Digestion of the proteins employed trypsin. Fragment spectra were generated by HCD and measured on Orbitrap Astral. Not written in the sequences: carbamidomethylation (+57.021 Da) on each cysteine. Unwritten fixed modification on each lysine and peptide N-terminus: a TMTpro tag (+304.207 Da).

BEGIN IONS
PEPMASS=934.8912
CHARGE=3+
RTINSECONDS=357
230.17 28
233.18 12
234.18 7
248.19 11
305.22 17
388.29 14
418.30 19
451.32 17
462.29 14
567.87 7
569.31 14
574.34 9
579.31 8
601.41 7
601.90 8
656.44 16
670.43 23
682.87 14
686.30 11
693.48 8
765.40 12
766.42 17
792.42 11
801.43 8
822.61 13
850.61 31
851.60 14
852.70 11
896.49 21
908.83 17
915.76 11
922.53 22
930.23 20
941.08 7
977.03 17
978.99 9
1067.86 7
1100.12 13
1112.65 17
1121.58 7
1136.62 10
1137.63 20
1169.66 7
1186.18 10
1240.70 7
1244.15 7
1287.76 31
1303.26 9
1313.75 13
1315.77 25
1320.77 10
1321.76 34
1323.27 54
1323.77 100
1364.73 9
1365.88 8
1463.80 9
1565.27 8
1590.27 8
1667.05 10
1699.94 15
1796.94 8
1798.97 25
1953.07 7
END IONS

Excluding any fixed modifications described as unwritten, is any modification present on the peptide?
No.

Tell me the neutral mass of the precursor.
With 1.00728 as the proton mass, (m/z − 1.00728) × 3 = 2801.652 Da.

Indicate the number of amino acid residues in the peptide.
The peptide has 17 residues.

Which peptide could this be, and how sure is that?
#1 LKPGVVHVIDVDRGEEK	0.99

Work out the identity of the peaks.
b2 850.61 | y13 1798.97 | b7^2 670.43 | y5 922.53 | b1 418.30 | y1 451.32 | y4 766.42 | y15^2 977.03 | y12 1699.94 | y9^2 682.87 | a2 822.61 | y11-NH3^2 792.42 | b10 1667.05 | y7 1136.62 | y9 1364.73 | y10 1463.80 | b6^2 601.90 | y15 1953.07 | b12^2 941.08

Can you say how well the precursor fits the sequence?
The m/z should be 934.8934 in theory, so the error is -2.4 ppm.

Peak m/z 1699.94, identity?
The ion y12 gives the peak at m/z 1699.94; it corresponds to the last 12 residues (VHVIDVDRGEEK), charge 1+.

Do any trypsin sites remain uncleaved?
Uncut after R13; total 1.